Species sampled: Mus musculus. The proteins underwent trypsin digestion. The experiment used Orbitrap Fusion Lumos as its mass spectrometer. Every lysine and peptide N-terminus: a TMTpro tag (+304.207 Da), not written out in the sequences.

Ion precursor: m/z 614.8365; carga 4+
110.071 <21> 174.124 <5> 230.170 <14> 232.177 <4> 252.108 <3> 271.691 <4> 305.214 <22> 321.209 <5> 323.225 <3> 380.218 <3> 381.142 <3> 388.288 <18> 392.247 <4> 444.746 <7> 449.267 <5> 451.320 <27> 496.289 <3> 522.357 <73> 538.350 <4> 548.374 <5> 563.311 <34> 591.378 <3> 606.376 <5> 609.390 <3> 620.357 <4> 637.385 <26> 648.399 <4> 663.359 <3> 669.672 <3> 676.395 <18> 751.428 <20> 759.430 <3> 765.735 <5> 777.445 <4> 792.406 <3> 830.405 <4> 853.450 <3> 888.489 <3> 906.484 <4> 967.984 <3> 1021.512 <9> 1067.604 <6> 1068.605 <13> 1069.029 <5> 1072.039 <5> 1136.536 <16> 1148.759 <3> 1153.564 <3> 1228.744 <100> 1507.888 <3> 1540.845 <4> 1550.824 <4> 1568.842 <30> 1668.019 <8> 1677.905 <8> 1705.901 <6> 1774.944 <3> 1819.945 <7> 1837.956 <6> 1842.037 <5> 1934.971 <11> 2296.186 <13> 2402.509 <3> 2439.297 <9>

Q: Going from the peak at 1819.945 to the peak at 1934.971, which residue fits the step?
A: It works out to 115.026, which fits asparagine (N) with deamidation (residue mass 115.027).

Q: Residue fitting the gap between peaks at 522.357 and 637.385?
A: Observed difference: 115.028. Matching residue: asparagine (N) with deamidation. Residue mass: 115.027.

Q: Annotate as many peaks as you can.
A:
451.320: y1
522.357: y2
637.385: y3
751.428: y4
888.489: y5
444.746: y5(2+)
392.247: b1
449.267: b2
563.311: b3
676.395: b4
777.445: b5
906.484: b6
1021.512: b7
1136.536: b8
1568.842: b9
1705.901: b10
853.450: b10(2+)
1819.945: b11
1934.971: b12
967.984: b12(2+)
620.357: y3-NH3
759.430: b5-H2O
648.399: a4
1540.845: a9
1677.905: a10
252.108: int(HN)
663.359: int(DDK)
792.406: int(EDDK)
110.071: immonium H
305.214: tag ion

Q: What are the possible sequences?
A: SGNLTEDDKHNN[+0.9840]AK
Confidence: 0.99
Not ruled out: none

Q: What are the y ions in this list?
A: y1, y2, y3, y4 and y5.

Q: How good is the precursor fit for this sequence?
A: The calculated m/z comes out at 614.8354, for an error of +1.8 ppm.

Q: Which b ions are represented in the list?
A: b1, b2, b3, b4, b5, b6, b7, b8, b9, b10, b11 and b12.